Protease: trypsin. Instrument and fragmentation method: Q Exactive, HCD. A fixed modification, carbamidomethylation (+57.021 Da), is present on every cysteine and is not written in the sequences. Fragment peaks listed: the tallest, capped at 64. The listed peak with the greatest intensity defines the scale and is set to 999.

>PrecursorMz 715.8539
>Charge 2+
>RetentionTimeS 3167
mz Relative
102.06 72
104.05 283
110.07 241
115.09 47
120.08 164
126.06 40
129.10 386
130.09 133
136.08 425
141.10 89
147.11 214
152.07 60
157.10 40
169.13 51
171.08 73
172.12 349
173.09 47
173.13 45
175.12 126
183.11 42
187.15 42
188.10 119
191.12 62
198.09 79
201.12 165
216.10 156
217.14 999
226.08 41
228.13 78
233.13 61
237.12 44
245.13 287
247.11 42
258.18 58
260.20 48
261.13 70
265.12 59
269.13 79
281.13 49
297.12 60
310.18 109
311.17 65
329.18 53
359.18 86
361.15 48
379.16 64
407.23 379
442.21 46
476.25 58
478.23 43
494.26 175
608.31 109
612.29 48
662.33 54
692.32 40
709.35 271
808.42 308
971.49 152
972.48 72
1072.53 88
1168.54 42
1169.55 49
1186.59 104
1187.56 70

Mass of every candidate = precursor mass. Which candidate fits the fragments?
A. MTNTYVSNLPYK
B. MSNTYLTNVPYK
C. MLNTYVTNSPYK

C
Matched fragment ions of the b and y series: 3 for A, 3 for B and 12 for C.

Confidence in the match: 99%
Peak identities: Imm-M at 104.05; y1-H2O at 129.10; y1-NH3 at 130.09; Imm-Y at 136.08; y1 at 147.11; internal VT-CO at 173.13; internal VT-H2O at 183.11; internal NT-CO at 188.10; internal NT-H2O at 198.09; internal VT at 201.12; internal NT at 216.10; a2 at 217.14; internal LN at 228.13; internal PY-CO at 233.13; internal TY-CO at 237.12; b2 at 245.13; internal TY-H2O at 247.11; internal PY at 261.13; internal TY at 265.12; y2 at 310.18; internal LNT-H2O at 311.17; internal LNT at 329.18; b3 at 359.18; internal NTY-H2O at 361.15; internal NTY at 379.16; y3 at 407.23; b4-H2O at 442.21; y4-H2O at 476.25; internal NTYV at 478.23; y4 at 494.26; y5 at 608.31; y6-NH3 at 692.32; y6 at 709.35; y7 at 808.42; y8 at 971.49; y9 at 1072.53; y10-NH3 at 1169.55; y10 at 1186.59